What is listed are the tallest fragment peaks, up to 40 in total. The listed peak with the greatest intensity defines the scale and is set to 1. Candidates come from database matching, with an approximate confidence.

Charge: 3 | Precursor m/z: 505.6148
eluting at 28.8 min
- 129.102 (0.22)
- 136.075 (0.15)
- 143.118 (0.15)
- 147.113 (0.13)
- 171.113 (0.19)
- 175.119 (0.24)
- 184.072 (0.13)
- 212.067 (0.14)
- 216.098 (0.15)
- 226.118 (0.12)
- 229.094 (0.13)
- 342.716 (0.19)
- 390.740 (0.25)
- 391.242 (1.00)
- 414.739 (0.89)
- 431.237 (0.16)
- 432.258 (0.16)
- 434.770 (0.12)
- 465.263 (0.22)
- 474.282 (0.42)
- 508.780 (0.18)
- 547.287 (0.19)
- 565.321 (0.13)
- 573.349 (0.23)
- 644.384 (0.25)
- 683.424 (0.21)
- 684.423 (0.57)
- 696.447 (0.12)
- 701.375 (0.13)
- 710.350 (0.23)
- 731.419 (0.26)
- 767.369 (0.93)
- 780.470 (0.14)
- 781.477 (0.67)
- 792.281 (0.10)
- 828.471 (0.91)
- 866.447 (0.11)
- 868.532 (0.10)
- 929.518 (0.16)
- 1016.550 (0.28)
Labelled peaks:
175.119,y1 +R
474.282,y4 +GNK
573.349,y5 +V
644.384,y6 +A
731.419,y7 +S
828.471,y8 +P
414.739,y8^2
929.518,y9 +T
465.263,y9^2
1016.550,y10 +S
508.780,y10^2
565.321,y11^2 +L
701.375,y14^2 +GTN
171.113,b2 +LG
143.118,a2
216.098,int(TN)
Candidates:
#1 LGTNLSTPSAVGNKR 0.99
Modifications: none
Source protein: Cysteine repeat modular protein B (TGRH88_015880, A0A7J6KC99)
Residues: 7408-7422
Observed mass: 1513.823 Da
Residues whose order the peaks leave open: T3-N4, G12-K14

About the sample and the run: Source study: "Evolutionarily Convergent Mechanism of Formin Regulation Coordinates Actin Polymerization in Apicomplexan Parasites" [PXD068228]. Source organism: Toxoplasma gondii ME49. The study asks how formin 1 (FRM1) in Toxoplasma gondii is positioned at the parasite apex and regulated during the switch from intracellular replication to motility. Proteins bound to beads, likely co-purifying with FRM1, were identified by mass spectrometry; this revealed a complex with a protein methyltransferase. Recorded for this sample: strain: ME49; extract: in-gel tryptic digest. The proteins underwent trypsin digestion. Mass spectrometer: Orbitrap Eclipse.